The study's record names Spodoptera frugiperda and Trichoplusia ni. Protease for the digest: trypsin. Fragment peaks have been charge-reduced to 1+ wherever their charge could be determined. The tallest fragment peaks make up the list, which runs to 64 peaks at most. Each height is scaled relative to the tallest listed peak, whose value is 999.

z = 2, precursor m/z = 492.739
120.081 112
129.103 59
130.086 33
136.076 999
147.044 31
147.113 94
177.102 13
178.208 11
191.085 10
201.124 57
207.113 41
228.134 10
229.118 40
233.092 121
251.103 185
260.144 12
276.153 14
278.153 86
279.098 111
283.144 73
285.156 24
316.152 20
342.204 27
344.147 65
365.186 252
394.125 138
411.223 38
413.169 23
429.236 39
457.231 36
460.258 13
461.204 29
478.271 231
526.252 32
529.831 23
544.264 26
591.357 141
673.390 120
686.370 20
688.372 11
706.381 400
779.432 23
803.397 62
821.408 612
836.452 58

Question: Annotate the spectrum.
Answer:
  136.076 Y immonium
  821.408 y7
  706.381 y6
  365.186 y3
  478.271 y4
  251.103 a2
  591.357 y5
  394.125 b3
  279.098 b2
  147.113 y1
  278.153 y2
  344.147 int DDI
  803.397 y7-H2O
  129.103 y1-H2O
  201.124 int LS
  229.118 int DI
  429.236 int DILS
  457.231 int DDIL
  130.086 y1-NH3
  342.204 int DIL
  460.258 y4-H2O
  260.144 y2-H2O
  688.372 y6-H2O

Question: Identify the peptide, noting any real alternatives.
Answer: {"YDDILSMK": "99%"}

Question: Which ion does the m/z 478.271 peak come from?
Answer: m/z: 478.271 | Ion: y4 | Description: the last 4 residues (LSMK), charge 1+

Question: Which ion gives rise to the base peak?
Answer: At m/z 136.076 the ion is Y immonium, which denotes the immonium ion of tyrosine.